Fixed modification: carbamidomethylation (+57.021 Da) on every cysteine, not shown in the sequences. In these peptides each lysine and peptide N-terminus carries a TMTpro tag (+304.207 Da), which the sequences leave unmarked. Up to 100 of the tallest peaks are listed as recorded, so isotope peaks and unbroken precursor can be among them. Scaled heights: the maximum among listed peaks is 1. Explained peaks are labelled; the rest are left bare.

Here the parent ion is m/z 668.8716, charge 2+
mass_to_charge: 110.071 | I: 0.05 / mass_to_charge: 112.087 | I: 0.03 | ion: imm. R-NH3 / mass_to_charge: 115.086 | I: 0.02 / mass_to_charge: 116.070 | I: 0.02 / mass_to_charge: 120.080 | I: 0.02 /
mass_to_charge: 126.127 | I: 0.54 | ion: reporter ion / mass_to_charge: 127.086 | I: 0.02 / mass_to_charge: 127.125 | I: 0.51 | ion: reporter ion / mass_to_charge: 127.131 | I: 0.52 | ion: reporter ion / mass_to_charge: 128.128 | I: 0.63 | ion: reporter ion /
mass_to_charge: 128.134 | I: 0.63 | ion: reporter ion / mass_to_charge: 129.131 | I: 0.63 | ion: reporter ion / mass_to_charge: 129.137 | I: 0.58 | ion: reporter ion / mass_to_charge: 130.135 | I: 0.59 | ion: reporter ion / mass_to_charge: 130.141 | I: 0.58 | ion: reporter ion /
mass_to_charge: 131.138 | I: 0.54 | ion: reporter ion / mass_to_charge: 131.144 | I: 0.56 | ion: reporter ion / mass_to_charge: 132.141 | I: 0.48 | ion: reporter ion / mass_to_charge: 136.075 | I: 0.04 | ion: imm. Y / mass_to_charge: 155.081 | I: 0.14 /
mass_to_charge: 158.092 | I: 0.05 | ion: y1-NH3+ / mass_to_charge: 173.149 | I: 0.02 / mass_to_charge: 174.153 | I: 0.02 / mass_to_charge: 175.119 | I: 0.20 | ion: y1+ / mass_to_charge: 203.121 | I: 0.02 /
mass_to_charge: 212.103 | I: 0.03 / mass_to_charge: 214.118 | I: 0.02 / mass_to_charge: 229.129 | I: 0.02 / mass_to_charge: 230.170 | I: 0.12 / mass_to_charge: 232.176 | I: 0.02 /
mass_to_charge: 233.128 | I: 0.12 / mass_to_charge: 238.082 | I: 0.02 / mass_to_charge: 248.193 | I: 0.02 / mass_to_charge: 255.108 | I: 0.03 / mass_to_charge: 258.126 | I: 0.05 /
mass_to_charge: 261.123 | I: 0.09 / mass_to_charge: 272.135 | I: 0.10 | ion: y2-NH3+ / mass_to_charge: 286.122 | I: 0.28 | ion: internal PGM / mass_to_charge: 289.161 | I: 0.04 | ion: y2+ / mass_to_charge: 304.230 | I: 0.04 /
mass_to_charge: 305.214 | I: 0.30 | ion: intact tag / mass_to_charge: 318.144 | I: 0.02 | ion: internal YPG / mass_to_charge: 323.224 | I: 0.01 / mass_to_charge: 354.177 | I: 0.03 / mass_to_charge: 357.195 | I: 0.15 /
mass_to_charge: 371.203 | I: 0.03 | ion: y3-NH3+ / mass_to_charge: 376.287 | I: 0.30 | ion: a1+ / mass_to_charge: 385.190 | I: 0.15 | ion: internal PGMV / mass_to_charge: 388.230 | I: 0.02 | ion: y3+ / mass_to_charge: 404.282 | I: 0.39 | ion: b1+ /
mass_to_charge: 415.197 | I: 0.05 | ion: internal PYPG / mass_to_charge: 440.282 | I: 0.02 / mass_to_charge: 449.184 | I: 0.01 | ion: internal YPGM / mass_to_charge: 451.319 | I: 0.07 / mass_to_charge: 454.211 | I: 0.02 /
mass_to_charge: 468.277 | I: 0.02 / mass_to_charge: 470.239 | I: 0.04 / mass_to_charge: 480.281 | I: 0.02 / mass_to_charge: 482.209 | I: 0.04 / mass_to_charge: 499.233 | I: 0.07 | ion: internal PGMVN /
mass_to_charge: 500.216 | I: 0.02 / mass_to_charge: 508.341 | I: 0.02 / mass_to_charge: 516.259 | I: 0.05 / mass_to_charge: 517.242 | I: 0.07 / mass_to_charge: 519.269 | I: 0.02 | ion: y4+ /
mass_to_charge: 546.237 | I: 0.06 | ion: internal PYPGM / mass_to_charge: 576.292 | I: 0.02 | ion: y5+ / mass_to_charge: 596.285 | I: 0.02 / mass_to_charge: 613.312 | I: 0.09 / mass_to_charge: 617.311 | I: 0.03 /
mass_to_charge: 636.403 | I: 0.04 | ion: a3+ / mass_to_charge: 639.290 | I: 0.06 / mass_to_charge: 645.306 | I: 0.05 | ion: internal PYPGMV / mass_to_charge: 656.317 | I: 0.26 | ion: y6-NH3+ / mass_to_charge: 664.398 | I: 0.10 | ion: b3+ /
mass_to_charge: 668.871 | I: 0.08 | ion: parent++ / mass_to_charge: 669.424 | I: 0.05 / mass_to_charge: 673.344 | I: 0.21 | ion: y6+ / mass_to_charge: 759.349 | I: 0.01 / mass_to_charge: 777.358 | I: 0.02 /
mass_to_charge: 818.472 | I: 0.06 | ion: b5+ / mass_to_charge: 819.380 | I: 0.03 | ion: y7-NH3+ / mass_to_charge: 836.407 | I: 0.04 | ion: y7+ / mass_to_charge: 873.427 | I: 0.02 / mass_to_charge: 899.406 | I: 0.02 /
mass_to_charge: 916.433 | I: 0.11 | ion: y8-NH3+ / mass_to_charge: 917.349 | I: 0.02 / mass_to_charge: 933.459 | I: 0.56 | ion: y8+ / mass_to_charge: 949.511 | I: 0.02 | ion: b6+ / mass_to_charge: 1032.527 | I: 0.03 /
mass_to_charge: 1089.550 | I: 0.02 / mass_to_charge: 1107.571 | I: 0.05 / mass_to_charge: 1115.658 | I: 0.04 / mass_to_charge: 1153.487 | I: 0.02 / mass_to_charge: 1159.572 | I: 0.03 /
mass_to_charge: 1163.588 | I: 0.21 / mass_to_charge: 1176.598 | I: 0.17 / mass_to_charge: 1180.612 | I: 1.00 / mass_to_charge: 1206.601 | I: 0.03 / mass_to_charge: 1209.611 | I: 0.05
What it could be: {"VPYPGMVNR": 0.99}
PTMs: only the fixed ones | Chemical formula: C54[13C]7H98N14[15N]2O15S | Monoisotopic mass: 1335.7294 Da | Backbone bonds with an ion: 8 of 8 | Precursor neutral mass: 1335.729 Da | Stretches of unproven order: none

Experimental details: Derived from Mus musculus. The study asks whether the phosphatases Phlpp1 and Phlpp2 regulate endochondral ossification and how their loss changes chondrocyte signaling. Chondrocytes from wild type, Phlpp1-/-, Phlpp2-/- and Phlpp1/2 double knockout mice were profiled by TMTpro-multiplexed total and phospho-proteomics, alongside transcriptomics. Proteins were subjected to digestion with trypsin. Tandem mass spectra were obtained on Orbitrap Fusion Lumos.